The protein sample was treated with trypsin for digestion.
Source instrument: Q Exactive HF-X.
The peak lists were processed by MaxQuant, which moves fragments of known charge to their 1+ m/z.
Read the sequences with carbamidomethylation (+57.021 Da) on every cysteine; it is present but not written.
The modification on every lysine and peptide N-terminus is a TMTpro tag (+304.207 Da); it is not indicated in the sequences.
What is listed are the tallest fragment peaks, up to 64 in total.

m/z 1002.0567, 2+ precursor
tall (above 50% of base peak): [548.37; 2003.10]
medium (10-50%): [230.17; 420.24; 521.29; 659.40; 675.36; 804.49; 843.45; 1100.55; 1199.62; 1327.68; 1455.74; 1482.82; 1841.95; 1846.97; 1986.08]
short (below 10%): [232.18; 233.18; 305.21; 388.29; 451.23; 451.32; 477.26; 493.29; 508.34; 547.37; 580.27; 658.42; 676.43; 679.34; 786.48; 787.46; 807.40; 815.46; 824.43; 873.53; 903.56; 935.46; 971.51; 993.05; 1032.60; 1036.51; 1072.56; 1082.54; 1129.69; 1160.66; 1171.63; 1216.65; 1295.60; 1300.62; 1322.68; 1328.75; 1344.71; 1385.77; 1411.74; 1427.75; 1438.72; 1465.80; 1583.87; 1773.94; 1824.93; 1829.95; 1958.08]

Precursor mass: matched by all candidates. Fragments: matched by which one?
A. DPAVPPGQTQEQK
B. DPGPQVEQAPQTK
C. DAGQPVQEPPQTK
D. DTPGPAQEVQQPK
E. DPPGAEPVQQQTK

D, i.e. DTPGPAQEVQQPK. Matching b and y ions: 3 for A, 3 for B, 3 for C, 20 for D and 3 for E.

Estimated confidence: 99%
Ions assigned: 305.21 = cleaved tag, 420.24 = b1, 451.23 = internal PGPAQ, 451.32 = y1, 493.29 = a2, 521.29 = b2, 548.37 = y2, 580.27 = internal PGPAQE, 658.42 = y3-H2O, 659.40 = y3-NH3, 675.36 = b4, 676.43 = y3, 786.48 = y4-H2O, 787.46 = y4-NH3, 804.49 = y4, 815.46 = a6, 843.45 = b6, 903.56 = y5, 971.51 = b7, 993.05 = prec-H2O²⁺, 1032.60 = y6, 1072.56 = a8, 1082.54 = b8-H2O, 1100.55 = b8, 1160.66 = y7, 1171.63 = a9, 1199.62 = b9, 1327.68 = b10, 1328.75 = y9, 1385.77 = y10, 1427.75 = a11, 1438.72 = b11-NH3, 1455.74 = b11, 1465.80 = y11-NH3, 1482.82 = y11, 1583.87 = y12, 2003.10 = prec